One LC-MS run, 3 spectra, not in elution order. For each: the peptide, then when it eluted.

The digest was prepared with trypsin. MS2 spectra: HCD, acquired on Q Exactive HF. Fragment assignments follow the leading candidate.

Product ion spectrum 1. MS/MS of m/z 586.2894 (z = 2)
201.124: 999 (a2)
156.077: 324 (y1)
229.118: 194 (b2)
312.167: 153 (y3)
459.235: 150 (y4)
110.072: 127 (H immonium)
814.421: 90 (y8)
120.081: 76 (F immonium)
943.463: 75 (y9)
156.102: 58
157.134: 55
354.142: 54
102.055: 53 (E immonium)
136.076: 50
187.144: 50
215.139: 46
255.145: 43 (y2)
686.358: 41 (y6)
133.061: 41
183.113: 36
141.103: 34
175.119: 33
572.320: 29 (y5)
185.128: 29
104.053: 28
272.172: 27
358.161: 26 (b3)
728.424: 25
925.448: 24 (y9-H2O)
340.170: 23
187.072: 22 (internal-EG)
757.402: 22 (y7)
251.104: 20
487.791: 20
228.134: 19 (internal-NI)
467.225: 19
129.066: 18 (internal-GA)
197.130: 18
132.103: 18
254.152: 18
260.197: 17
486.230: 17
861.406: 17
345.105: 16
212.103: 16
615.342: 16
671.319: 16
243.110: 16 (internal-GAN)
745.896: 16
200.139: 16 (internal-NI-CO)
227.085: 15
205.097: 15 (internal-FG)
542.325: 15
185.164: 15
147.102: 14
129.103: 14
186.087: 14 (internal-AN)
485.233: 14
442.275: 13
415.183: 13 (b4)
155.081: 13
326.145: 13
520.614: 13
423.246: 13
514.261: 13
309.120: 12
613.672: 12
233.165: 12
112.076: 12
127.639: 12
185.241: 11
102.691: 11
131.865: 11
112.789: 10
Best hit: DIEGANIFGVH
Match confidence: firm
Competing matches: none close
RT (min): 43.8

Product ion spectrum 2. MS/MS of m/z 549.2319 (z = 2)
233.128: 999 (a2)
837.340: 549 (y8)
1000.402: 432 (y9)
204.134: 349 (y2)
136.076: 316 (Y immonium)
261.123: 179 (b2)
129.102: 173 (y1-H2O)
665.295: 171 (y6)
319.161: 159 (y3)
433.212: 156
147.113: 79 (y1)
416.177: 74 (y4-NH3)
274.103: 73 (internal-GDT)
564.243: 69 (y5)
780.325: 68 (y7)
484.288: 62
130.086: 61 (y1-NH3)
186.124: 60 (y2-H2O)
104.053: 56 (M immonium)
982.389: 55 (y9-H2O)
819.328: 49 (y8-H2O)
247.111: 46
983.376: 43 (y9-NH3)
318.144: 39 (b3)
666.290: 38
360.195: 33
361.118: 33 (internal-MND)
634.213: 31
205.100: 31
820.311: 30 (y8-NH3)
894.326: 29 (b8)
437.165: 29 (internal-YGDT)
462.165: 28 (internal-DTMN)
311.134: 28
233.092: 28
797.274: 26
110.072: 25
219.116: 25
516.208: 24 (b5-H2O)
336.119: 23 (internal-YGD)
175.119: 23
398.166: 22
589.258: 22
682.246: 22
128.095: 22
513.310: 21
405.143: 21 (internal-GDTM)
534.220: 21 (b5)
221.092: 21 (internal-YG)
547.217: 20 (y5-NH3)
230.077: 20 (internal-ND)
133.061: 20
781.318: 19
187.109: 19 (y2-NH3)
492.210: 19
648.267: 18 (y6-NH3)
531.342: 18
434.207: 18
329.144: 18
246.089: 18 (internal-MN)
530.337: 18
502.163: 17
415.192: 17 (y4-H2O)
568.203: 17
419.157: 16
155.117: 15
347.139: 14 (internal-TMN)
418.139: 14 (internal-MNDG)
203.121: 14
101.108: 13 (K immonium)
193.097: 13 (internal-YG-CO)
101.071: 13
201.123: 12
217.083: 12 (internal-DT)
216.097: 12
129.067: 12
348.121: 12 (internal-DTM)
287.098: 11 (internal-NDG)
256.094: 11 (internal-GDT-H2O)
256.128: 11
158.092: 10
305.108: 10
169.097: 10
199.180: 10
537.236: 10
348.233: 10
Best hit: PYGDTMNDGK
Match confidence: firm
Competing matches: none close
RT (min): 12.4

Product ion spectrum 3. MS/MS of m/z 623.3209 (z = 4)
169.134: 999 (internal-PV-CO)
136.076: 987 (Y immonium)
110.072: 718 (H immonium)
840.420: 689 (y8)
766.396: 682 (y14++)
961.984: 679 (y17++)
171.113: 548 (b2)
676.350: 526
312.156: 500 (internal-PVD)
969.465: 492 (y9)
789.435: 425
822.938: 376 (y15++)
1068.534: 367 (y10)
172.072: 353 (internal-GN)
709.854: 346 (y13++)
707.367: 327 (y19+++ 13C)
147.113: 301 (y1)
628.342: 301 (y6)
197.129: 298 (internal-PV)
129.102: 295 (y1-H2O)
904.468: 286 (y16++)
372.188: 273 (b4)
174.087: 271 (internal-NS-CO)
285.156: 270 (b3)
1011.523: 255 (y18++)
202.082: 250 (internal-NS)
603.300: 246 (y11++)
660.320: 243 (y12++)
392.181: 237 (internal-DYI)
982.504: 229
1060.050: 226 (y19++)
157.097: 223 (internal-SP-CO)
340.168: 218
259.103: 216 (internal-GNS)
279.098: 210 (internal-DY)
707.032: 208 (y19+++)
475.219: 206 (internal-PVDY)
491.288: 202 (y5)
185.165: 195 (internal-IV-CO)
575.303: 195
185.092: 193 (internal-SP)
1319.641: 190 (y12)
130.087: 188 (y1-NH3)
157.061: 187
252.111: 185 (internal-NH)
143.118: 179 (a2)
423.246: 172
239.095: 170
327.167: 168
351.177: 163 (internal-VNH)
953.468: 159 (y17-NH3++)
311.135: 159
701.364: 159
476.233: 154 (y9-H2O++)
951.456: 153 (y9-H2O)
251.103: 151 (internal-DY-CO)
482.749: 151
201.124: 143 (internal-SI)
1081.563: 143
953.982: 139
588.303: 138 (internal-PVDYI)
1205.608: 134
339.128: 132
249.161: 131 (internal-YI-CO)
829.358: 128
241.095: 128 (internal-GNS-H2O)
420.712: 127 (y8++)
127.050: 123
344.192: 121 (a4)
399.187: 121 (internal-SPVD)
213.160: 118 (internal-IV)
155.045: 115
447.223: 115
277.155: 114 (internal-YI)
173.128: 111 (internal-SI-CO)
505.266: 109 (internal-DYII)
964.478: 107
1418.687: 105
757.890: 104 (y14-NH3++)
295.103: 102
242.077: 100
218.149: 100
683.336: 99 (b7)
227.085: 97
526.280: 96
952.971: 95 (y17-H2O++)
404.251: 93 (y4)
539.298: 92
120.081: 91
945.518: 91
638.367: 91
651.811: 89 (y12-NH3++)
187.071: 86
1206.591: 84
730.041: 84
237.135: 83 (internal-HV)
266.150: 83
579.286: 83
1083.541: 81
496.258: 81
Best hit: IGNSPVDYIIVNHVEPDHSGSIK
Match confidence: firm
Competing matches: none close
RT (min): 38.6